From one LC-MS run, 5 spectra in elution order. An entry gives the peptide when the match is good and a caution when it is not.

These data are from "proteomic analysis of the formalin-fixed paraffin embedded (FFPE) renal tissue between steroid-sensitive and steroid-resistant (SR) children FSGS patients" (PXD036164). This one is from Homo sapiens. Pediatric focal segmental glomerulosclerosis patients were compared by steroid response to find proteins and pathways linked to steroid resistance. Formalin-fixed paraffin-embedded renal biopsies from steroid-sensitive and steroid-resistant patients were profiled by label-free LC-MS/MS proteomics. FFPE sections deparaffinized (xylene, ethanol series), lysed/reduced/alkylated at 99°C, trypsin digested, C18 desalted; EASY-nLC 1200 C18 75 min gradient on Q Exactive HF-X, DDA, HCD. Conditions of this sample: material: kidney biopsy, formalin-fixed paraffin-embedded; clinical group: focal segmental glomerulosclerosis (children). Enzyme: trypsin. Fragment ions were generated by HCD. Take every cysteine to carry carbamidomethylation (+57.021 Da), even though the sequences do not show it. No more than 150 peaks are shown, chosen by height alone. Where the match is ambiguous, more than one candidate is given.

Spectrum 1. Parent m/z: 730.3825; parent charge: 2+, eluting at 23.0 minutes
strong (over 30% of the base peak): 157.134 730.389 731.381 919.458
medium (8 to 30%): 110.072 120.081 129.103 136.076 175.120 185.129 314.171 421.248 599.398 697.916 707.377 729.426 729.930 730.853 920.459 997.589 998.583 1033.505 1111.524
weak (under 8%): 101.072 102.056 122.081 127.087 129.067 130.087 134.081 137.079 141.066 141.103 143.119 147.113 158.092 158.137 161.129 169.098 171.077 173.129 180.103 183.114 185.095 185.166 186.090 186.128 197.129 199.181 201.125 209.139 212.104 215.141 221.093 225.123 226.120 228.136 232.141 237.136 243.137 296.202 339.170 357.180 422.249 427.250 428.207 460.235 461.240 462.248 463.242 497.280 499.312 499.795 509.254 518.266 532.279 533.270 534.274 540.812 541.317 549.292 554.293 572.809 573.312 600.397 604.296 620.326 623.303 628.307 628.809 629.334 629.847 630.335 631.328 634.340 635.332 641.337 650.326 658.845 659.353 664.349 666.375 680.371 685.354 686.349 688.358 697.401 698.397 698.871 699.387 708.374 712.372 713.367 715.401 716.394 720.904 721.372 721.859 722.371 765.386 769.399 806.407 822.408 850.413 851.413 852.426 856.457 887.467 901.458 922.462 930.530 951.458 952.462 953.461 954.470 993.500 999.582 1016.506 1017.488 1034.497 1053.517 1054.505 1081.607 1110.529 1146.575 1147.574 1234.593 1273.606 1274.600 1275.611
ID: no confident match

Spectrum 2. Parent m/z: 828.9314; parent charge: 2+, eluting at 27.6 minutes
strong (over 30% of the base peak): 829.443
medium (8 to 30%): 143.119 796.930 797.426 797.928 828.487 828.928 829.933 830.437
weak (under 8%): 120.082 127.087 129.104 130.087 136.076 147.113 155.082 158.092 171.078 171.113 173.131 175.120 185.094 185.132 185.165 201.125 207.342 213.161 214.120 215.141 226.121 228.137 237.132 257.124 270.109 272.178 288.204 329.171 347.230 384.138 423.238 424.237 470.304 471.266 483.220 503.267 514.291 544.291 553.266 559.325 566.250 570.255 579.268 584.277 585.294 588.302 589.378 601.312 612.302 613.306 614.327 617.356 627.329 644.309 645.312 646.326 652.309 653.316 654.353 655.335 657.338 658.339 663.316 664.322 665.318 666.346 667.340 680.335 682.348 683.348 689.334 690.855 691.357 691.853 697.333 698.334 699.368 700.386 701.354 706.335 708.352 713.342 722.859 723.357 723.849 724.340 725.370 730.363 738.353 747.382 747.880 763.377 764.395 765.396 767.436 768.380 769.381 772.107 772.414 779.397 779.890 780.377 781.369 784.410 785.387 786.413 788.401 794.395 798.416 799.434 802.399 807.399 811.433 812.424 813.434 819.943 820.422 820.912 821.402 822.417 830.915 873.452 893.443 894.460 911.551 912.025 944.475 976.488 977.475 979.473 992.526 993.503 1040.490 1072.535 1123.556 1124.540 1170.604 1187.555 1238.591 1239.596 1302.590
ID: VIK(me)DFM(ox)IQGGDFTR 90%
Elemental formula: C74H117N19O22S | Intensity explained: 33% | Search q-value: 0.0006 | Protein: Peptidyl-prolyl cis-trans isomerase B (PPIB, P23284) | Order taken from the database: G9-D11, F12-T13
Explained peaks: 120.082 -> imm F | 158.092 -> y_1-17 | 175.120 -> y_1 | 185.165 -> a_2 | 213.161 -> b_2 | 423.238 -> y_3 | 424.237 -> y_3 iso1 | 470.304 -> b_4 | 652.309 -> y_6 | 653.316 -> y_6 iso1 | 682.348 -> b_12-18(2+) | 690.855 -> y_12-64(2+) | 691.357 -> y_12-64(2+) iso1 | 691.853 -> y_12-64(2+) iso2 | 722.859 -> y_12(2+) | 723.357 -> y_12(2+) iso1 | 747.382 -> b_6-17 | 764.395 -> b_6 | 779.397 -> y_13(2+) | 780.377 -> y_7 | 796.930 -> p-64(2+) | 797.426 -> p-64(2+) iso1 | 797.928 -> p-64(2+) iso2 | 820.422 -> p-17(2+) | 828.928 -> p(2+) | 893.443 -> y_8 | 976.488 -> y_9-64 | 1040.490 -> y_9 | 1123.556 -> y_10-64 | 1187.555 -> y_10 | 1238.591 -> y_11-64 | 1239.596 -> y_11-64 iso1 | 1302.590 -> y_11

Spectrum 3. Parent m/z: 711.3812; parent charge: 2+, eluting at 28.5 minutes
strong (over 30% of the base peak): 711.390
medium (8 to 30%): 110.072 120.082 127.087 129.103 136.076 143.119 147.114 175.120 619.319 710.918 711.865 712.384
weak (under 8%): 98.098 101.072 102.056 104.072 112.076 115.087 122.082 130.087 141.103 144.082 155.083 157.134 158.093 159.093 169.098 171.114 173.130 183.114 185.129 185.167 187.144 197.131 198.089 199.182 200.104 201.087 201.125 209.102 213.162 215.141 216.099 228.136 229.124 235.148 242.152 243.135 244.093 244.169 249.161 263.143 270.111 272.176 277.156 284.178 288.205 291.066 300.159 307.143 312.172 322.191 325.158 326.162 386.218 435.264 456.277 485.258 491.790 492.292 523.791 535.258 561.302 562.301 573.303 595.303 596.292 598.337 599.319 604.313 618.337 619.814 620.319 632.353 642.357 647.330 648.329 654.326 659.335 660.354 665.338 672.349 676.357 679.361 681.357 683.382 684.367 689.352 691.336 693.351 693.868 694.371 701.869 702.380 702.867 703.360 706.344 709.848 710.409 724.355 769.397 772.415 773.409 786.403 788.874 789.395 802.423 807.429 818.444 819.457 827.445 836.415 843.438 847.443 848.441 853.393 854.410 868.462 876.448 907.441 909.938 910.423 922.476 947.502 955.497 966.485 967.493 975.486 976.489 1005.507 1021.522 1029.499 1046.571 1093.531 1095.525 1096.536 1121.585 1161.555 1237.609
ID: AIK(me)ELEEWYAR 90%
Elemental formula: C66H100N16O19 | Intensity explained: 16% | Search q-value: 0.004 | Protein: Clathrin light chain A (CLTA, P09496) | Order taken from the database: A1-I2, W8-A10
Explained peaks: 102.056 -> imm E | 136.076 -> imm Y | 157.134 -> a_2 | 158.093 -> y_1-17 | 159.093 -> imm W | 175.120 -> y_1 | 185.129 -> b_2 | 456.277 -> b_4 | 595.303 -> y_4 | 619.319 -> y_9(2+) | 702.380 -> p-18(2+) | 702.867 -> p-17(2+) | 706.344 -> y_5-18 | 724.355 -> y_5 | 827.445 -> b_7 | 853.393 -> y_6 | 966.485 -> y_7 | 967.493 -> y_7 iso1 | 1095.525 -> y_8 | 1096.536 -> y_8 iso1 | 1237.609 -> y_9

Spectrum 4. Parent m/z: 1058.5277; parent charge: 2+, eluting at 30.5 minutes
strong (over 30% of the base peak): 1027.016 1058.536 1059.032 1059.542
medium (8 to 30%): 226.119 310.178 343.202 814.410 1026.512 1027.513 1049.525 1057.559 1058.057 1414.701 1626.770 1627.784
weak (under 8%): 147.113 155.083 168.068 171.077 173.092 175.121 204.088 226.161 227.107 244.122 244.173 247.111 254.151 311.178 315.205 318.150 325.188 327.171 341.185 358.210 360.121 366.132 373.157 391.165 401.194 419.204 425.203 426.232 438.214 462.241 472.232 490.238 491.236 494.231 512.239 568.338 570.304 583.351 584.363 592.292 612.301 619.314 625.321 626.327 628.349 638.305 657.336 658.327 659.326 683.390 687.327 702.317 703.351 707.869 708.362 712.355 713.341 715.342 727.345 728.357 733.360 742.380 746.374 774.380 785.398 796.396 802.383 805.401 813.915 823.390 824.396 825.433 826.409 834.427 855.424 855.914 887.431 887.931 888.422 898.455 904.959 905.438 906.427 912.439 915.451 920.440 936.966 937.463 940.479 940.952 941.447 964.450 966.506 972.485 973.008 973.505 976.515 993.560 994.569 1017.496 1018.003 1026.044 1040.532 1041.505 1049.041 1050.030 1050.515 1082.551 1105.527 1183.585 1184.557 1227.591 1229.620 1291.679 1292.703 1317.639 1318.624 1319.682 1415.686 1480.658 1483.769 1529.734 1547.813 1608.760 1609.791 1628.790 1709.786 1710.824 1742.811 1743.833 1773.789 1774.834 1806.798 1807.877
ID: ATAVM(ox)PDGQFK(me)DISLSDYK 80%
Explained peaks: 147.113 -> y_1 | 155.083 -> b_2-18 | 173.092 -> b_2 | 226.119 -> b_3-18 | 247.111 -> internal VM(ox) | 310.178 -> y_2 | 311.178 -> y_2 iso1 | 315.205 -> a_4 | 318.150 -> internal AVM(ox) | 325.188 -> b_4-18 | 343.202 -> b_4 | 366.132 -> internal SDY | 425.203 -> y_3 | 462.241 -> a_5 | 472.232 -> b_5-18 | 490.238 -> b_5 | 494.231 -> y_4-18 | 512.239 -> y_4 | 625.321 -> y_5 | 626.327 -> y_5 iso1 | 702.317 -> b_7 | 707.869 -> y_12(2+) | 712.355 -> y_6 | 746.374 -> b_14(2+) | 805.401 -> y_14-17(2+) | 813.915 -> y_14(2+) | 814.410 -> y_14(2+) iso1 | 825.433 -> y_7 | 855.424 -> y_15-64(2+) | 887.431 -> y_15(2+) | 887.931 -> y_15(2+) iso1 | 904.959 -> y_16-64(2+) | 936.966 -> y_16(2+) | 937.463 -> y_16(2+) iso1 | 940.479 -> y_8 | 972.485 -> y_17(2+) | 1049.525 -> p-18(2+) | 1050.030 -> p-18(2+) iso1 | 1082.551 -> y_9 | 1229.620 -> y_10 | 1414.701 -> y_12 | 1529.734 -> y_13 | 1608.760 -> y_14-18 | 1609.791 -> y_14-17 | 1626.770 -> y_14 | 1627.784 -> y_14 iso1 | 1628.790 -> y_14 iso2

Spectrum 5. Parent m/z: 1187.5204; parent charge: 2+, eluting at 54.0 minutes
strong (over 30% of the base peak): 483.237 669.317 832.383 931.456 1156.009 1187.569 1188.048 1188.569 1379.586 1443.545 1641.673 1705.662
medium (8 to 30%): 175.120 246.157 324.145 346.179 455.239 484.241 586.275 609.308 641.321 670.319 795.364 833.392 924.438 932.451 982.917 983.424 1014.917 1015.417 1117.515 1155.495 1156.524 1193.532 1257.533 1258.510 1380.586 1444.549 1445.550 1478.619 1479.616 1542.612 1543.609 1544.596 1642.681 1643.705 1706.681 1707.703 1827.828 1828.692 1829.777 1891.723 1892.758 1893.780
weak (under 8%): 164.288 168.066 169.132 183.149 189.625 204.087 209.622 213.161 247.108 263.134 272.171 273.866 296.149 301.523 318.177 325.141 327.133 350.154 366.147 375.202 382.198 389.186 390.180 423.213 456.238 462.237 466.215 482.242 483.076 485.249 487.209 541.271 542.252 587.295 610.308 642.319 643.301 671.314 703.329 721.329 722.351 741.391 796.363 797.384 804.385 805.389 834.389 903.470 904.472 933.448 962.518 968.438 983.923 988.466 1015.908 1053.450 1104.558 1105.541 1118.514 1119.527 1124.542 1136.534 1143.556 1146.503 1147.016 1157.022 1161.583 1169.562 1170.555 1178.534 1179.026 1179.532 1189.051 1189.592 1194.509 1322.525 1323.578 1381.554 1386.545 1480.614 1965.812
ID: (fo)-AFVHWYVGEGM(ox)EEGEFSEAR 80%
Explained peaks: 175.120 -> y_1 | 246.157 -> y_2 | 247.108 -> b_2 | 296.149 -> internal HW-28 | 318.177 -> a_3 | 324.145 -> internal HW | 346.179 -> b_3 | 350.154 -> internal WY | 375.202 -> y_3 | 423.213 -> internal VHW | 455.239 -> a_4 | 456.238 -> a_4 iso1 | 462.237 -> y_4 | 483.237 -> b_4 | 484.241 -> b_4 iso1 | 487.209 -> internal HWY | 586.275 -> internal VHWY | 609.308 -> y_5 | 610.308 -> y_5 iso1 | 641.321 -> a_5 | 642.319 -> a_5 iso1 | 669.317 -> b_5 | 670.319 -> b_5 iso1 | 721.329 -> y_6-17 | 795.364 -> y_7 | 796.363 -> y_7 iso1 | 804.385 -> a_6 | 805.389 -> a_6 iso1 | 832.383 -> b_6 | 833.392 -> b_6 iso1 | 834.389 -> b_6 iso2 | 931.456 -> b_7 | 932.451 -> b_7 iso1 | 933.448 -> b_7 iso2 | 988.466 -> b_8 | 1014.917 -> y_17(2+) | 1015.417 -> y_17(2+) iso1 | 1053.450 -> y_9 | 1117.515 -> b_9 | 1118.514 -> b_9 iso1 | 1119.527 -> b_9 iso2 | 1257.533 -> y_11 | 1386.545 -> y_12 | 1443.545 -> y_13 | 1444.549 -> y_13 iso1 | 1445.550 -> y_13 iso2 | 1542.612 -> y_14 | 1543.609 -> y_14 iso1